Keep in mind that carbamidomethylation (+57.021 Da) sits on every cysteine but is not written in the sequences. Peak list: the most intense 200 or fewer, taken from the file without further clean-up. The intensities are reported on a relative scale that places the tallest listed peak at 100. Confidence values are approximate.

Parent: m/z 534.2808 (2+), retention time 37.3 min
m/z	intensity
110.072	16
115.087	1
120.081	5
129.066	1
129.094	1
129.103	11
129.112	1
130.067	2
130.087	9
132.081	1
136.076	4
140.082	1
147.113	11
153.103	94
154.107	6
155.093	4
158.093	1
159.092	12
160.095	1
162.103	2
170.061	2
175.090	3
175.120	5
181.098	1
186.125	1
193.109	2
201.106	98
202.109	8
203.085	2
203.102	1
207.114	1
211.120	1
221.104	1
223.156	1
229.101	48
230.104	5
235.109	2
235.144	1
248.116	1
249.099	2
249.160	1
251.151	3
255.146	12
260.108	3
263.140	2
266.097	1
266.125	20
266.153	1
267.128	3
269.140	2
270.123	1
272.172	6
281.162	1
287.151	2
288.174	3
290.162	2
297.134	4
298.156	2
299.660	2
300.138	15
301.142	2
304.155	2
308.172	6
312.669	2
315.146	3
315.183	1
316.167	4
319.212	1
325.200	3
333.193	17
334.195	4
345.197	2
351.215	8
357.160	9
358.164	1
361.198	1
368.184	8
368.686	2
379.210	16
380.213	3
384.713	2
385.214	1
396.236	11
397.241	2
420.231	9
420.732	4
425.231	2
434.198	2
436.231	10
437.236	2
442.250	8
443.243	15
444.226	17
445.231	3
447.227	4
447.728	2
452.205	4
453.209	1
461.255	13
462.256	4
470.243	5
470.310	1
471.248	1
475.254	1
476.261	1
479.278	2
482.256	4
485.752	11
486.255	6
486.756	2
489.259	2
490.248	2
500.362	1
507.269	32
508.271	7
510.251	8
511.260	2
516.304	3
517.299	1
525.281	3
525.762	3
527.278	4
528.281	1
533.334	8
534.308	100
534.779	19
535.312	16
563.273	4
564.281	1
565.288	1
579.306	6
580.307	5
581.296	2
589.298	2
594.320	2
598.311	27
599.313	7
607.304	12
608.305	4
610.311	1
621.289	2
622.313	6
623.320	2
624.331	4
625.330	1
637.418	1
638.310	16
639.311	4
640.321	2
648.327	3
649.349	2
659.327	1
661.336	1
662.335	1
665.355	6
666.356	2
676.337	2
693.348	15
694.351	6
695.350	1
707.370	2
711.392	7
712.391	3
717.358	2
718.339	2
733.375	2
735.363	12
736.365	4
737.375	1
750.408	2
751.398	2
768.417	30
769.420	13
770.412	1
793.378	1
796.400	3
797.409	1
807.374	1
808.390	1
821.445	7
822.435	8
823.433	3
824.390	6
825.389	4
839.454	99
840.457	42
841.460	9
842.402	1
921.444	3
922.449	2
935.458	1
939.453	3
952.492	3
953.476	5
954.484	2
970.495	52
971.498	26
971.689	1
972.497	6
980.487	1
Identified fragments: y1 +K = 147.113 | y2 +W = 333.193 | y3 +Q = 461.255 | y4 +H = 598.311 | y4++ = 299.660 | y5 +L = 711.392 | y6 +G = 768.417 | y6++ = 384.713 | y7 +A = 839.454 | y7++ = 420.231 | y8 +M = 970.495 | y8++ = 485.752 | b2 +PM = 229.101 | b3 +A = 300.138 | b4 +G = 357.160 | b5 +L = 470.243 | b6 +H = 607.304 | b6++ = 304.155 | b7 +Q = 735.363 | b7++ = 368.184 | b8 +W = 921.444 | y1-H2O = 129.103 | y1-NH3 = 130.087 | y2-H2O = 315.183 | y2-NH3 = 316.167 | y3-H2O = 443.243 | y3-NH3 = 444.226 | y6-NH3 = 751.398 | y7-NH3 = 822.435 | y8-NH3 = 953.476 | b6-H2O = 589.298 | b7-H2O = 717.358 | b7-NH3 = 718.339 | a2 = 201.106 | a5 = 442.250 | a6 = 579.306 | a7 = 707.370 | prec-NH3++ = 525.762 | internal AG = 129.066 | internal MA-CO = 175.090 | internal MA = 203.085 | internal LH-CO = 223.156 | internal LH = 251.151 | internal MAG = 260.108 | internal HQ = 266.125 | internal QW-CO = 287.151 | internal GLH = 308.172 | internal QW = 315.146 | internal LHQ = 379.210 | internal GLHQ = 436.231 | internal HQW = 452.205 | internal LHQW = 565.288 | imm. H = 110.072 | imm. W = 159.092 | imm. W iso1 = 160.095 | a2 iso1 = 202.109 | b2 iso1 = 230.104 | internal HQ iso1 = 267.128 | b3 iso1 = 301.142 | y2 iso1 = 334.195 | b4 iso1 = 358.164 | b7++ iso1 = 368.686 | internal LHQ iso1 = 380.213 | y6++ iso1 = 385.214 | y7++ iso1 = 420.732 | internal GLHQ iso1 = 437.236 | y3-NH3 iso1 = 445.231 | internal HQW iso1 = 453.209 | y3 iso1 = 462.256 | b5 iso1 = 471.248 | y8++ iso1 = 486.255 | y8++ iso2 = 486.756 | y4 iso1 = 599.313 | b6 iso1 = 608.305 | y5 iso1 = 712.391 | b7 iso1 = 736.365 | b7 iso2 = 737.375 | y6 iso1 = 769.420 | y7-NH3 iso1 = 823.433 | y7 iso1 = 840.457 | y7 iso2 = 841.460 | b8 iso1 = 922.449 | y8-NH3 iso1 = 954.484 | y8 iso1 = 971.498 | y8 iso2 = 972.497
Assignment: PMAGLHQWK (0.99)
Modifications: none
Chemical formula: C49H74N14O11S
Monoisotopic mass: 1066.5382 Da
Precursor error: +8.3 ppm
Matched intensity: 60%
Observed mass: 1066.547 Da
Residues the ladder does not order: none

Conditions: Biological source: Homo sapiens. These are HCD spectra.